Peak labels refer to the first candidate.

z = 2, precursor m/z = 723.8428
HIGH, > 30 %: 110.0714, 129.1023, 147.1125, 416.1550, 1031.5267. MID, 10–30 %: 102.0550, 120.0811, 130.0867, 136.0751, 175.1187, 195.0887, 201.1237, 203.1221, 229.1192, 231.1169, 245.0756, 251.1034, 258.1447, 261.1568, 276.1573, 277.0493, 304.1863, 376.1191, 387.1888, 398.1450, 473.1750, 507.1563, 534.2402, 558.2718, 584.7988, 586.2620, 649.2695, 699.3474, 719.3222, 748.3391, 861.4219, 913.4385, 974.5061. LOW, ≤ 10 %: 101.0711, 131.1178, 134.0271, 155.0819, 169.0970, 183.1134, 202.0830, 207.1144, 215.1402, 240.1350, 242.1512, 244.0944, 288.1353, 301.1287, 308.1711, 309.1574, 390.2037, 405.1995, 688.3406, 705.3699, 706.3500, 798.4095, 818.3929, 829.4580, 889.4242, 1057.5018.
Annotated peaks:
H immonium: 110.0714
y9: 1031.5267
y1-18: 129.1023
b3: 416.1550
y1: 147.1125
b4: 473.1750
y7: 861.4219
y2-18: 258.1447
y10^2: 584.7988
Y immonium: 136.0751
y2: 276.1573
y1-17: 130.0867
b3-18: 398.1450
b5: 586.2620
y4: 534.2402
E immonium: 102.0550
y5: 649.2695
b6: 699.3474
DE internal: 245.0756
HG internal: 195.0887
a2: 251.1034
y6: 748.3391
y8: 974.5061
y3-18: 387.1888
a5: 558.2718
b8: 913.4385
b7: 798.4095
YH internal: 301.1287
HGI internal: 308.1711
y3: 405.1995
Proposed peptide: DYHGILVDEEEK
Assignment confidence: 99%
Modifications: none | Elemental formula: C63H95N15O24 | Theoretical neutral mass: 1445.6674 Da | Precursor mass error: +2.5 ppm | Intensity explained: 67% | Cleavages seen: 10 of 11 | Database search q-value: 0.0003 | Precursor neutral mass: 1445.671 Da | Peptide ends: one end was not made by the enzyme | Order taken from the database: D1-Y2

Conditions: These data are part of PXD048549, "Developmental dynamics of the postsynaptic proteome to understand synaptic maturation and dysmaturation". The study's record names Callithrix jacchus and Mus musculus. Conditions of this sample: health: normal; time: adult; extract: postsynaptic density fraction. The sample was digested using trypsin. The fragmentation method was HCD, and the measurements were made on Q Exactive HF-X.